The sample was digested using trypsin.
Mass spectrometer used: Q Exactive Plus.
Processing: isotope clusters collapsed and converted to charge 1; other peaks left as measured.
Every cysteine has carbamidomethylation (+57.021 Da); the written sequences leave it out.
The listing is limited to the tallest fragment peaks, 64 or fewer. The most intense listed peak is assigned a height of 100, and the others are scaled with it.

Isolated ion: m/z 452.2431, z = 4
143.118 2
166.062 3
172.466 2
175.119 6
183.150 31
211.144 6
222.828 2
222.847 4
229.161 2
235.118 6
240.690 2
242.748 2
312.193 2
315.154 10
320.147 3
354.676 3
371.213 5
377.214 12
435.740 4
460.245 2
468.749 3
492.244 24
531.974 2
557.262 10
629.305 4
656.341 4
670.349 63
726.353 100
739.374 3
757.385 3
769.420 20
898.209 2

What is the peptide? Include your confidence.
1. IGRIDDVTPIPHDTTR, 0.99

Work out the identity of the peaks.
143.118 (a2), 175.119 (y1), 183.150 (int PI-CO), 211.144 (int PI), 235.118 (int PH), 312.193 (int TPI), 315.154 (y5++), 354.676 (y6-H2O++), 377.214 (y3), 435.740 (b8++), 468.749 (y8++), 492.244 (y4), 629.305 (y5), 670.349 (b6), 726.353 (y6), 757.385 (b14-NH3++), 769.420 (b7)

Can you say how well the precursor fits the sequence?
Against the calculated m/z of 452.2431, the error is +0.1 ppm.